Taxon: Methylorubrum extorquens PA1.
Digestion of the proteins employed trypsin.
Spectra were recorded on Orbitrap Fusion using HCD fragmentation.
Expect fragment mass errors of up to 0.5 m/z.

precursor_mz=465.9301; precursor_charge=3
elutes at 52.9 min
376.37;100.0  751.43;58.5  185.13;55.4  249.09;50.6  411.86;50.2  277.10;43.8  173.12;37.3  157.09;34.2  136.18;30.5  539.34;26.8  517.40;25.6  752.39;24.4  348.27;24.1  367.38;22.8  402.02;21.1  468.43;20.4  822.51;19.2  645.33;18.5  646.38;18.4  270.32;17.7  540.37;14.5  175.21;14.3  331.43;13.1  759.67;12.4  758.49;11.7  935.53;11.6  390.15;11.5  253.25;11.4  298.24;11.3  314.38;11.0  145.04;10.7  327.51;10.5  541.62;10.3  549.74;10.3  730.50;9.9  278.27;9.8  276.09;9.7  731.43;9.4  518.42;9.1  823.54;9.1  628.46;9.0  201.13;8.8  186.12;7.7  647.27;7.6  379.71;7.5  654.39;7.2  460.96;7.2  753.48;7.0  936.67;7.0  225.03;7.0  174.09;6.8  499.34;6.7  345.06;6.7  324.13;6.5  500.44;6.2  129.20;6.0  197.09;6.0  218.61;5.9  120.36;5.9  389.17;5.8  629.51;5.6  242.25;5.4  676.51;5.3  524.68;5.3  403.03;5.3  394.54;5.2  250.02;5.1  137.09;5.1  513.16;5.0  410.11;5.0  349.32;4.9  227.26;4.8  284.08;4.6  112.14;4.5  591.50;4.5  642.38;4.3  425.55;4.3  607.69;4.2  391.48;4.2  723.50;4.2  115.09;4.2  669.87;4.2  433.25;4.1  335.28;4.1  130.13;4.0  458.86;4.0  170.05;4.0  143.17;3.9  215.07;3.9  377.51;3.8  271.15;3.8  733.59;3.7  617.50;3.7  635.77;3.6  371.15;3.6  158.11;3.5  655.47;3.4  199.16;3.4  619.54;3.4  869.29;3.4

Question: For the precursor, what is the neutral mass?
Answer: M = (m/z − 1.00728) × 3 = 1394.768 Da.

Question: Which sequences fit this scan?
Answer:
1. LALYLAPDHAVGR [very high, 99%]

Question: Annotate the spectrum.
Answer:
136.18 immonium Y
157.09 a2+ or y1-H2O+
175.21 y1+
185.13 b2+
270.32 a3+ or y5++
298.24 b3+
314.38 b6-H2O++ or y3-NH3+
327.51 y6++
331.43 y3+
376.37 y7++
411.86 y8++
468.43 y9++
539.34 y5+
549.74 y10++
645.33 b6+
654.39 y6+
655.47 y6+ 13C
751.43 y7+
752.39 y7+ 13C
822.51 y8+
823.54 y8+ 13C
935.53 y9+
936.67 y9+ 13C